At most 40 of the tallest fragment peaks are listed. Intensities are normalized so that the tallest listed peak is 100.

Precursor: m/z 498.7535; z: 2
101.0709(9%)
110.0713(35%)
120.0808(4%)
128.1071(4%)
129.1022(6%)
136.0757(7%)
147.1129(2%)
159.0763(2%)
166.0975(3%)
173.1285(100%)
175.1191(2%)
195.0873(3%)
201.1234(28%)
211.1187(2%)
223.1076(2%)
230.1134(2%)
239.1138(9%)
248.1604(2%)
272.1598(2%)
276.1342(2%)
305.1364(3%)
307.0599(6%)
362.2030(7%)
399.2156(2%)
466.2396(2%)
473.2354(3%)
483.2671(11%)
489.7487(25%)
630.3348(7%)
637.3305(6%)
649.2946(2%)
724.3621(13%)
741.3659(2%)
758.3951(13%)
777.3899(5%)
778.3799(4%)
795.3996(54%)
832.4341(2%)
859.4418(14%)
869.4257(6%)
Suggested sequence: HTQFPGPGR [0.99]
PTMs: none
Molecular formula: C44H65N15O12
Mass error: -1.3 ppm
Matched intensity: 33%
Bonds covered: 5 of 8
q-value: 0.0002
Protein match: Cytochrome bc1 complex cytochrome b subunit (qcrB, A0A2A2UME9)
Protein positions: 244-252
Organism: Streptomyces albidoflavus
Order not fixed by the main ion series: P5-G8
Peak identities:
- Q immonium, 101.0709
- H immonium, 110.0713
- F immonium, 120.0808
- y1+, 175.1191
- a2+, 211.1187
- b2+, 239.1138
- y5-NH3+, 466.2396
- y5+, 483.2671
- p-H2O++, 489.7487
- y6+, 630.3348
- y7-NH3+, 741.3659
- y7+, 758.3951
- y8+, 859.4418

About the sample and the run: Proteolysis was carried out with trypsin. Instrument and fragmentation method: Orbitrap Exploris 480, HCD.